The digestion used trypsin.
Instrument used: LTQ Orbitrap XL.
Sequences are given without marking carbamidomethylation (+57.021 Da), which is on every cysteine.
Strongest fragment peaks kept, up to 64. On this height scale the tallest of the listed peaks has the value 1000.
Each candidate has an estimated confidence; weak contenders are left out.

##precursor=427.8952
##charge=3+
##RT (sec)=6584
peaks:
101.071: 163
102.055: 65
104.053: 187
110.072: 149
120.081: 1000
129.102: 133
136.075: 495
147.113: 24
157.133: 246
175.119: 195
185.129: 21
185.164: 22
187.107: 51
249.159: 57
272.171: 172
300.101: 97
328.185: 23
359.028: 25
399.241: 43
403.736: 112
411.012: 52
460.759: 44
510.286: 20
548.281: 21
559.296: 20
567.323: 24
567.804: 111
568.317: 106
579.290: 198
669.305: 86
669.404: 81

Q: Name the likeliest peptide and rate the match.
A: {"FDVNHGNLIPR": "99%"}

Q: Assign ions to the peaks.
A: 175.119 (y1 +R); 272.171 (y2 +P); 669.404 (y6); 403.736 (y7²⁺ +H); 460.759 (y8²⁺ +N); 510.286 (y9²⁺ +V); 567.804 (y10²⁺ +D); 559.296 (y10-NH3²⁺); 110.072 (Imm-H); 120.081 (Imm-F)

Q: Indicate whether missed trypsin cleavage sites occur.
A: None were missed.

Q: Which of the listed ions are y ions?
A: y1, y2, y6, y7, y8, y9 and y10.

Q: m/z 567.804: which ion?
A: At m/z 567.804 the ion is y10²⁺, which denotes the last 10 residues (DVNHGNLIPR), charge 2+.